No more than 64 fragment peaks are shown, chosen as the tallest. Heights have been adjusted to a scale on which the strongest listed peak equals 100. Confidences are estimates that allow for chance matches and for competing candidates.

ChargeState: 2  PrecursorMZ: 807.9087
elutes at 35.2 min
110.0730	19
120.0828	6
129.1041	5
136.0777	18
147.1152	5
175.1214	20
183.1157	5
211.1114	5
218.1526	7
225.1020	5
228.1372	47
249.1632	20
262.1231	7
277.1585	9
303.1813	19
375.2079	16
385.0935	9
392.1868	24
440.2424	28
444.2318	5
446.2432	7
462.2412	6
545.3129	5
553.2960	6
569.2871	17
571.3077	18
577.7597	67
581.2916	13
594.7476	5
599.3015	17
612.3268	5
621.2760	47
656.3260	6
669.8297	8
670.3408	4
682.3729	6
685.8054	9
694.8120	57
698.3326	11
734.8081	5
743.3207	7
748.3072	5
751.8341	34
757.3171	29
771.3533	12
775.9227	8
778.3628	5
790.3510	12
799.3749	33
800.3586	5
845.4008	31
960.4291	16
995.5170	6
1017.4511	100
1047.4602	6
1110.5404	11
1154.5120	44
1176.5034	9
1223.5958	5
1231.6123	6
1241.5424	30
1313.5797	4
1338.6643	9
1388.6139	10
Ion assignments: 110.0730 immonium H, 129.1041 y1-H2O, 136.0777 immonium Y, 147.1152 y1, 218.1526 y2, 249.1632 a2, 277.1585 b2, 392.1868 b3, 446.2432 y4, 545.3129 y5, 612.3268 y11++, 669.8297 y12++, 682.3729 y6, 995.5170 y9, 1110.5404 y10, 1338.6643 y12
ID: YLDIDANQHVNNAK (confidence 99%)
Mods: none | Formula: C69H107N21O24 | Theoretical neutral mass: 1613.7798 Da | Share of listed intensity explained: 16% | Bonds covered: 9 of 13 | Protein match: Thioesterase (RAK27_02505, A0AAW9JLU3) | Location: 163-176
Probably mixed in: LNFSHGDFEEHGAR (2+, m/z 808.38): 175.1214 y1, 228.1372 b2, 303.1813 y3, 375.2079 b3, 440.2424 y4, 462.2412 b4, 569.2871 y5, 599.3015 b5, 656.3260 b6, 698.3326 y6, 771.3533 b7, 845.4008 y7, 960.4291 y8, 1017.4511 y9, 1154.5120 y10, 1241.5424 y11, 1313.5797 b11, 1388.6139 y12

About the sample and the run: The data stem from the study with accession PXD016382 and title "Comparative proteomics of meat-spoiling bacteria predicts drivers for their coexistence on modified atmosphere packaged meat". Sample details: material: bacterial cells; medium: meat simulation medium; time: exponential growth phase. Proteolysis: trypsin. Fragmentation: HCD; instrument: Q Exactive HF-X.